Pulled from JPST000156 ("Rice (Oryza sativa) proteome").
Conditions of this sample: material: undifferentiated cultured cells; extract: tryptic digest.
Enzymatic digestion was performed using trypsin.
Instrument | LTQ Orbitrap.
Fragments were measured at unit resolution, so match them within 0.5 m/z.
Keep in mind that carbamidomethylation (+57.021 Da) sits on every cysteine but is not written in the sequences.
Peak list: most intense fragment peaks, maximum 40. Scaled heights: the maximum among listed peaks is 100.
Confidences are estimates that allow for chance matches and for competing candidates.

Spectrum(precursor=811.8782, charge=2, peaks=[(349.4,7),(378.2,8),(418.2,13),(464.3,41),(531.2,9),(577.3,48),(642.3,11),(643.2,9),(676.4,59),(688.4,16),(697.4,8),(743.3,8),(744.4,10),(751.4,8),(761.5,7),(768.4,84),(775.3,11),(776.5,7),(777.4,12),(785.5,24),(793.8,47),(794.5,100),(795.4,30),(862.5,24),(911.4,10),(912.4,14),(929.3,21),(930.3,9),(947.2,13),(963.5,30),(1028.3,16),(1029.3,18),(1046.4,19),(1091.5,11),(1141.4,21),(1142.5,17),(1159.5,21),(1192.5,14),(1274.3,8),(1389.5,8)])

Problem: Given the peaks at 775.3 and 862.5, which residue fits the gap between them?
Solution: Observed 87.2, residue mass 87.0, matched to serine (S).

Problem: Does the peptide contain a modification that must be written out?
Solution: No modifications to list.

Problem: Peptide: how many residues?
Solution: A total of 15 residues.

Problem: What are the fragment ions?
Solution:
349.4 y3
464.3 y4
577.3 y5
642.3 b6-H2O
676.4 y6
688.4 y13-H2O 2+
697.4 y13 2+
743.3 b7-H2O
761.5 b7
775.3 y7
862.5 y8
929.3 b9-H2O
947.2 b9
963.5 y9
1028.3 b10-H2O
1029.3 b10-NH3
1046.4 b10
1091.5 y10
1141.4 b11-H2O
1159.5 b11
1192.5 y11
1274.3 b12
1389.5 b13

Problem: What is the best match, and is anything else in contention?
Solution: DNSNTQTSVVIDDSK
Match probability: 99%

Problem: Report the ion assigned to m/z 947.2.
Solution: Identity of m/z 947.2: b9 - the first 9 residues (DNSNTQTSV), charge 1+.

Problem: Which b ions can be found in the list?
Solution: b7, b9, b10, b11, b12 and b13.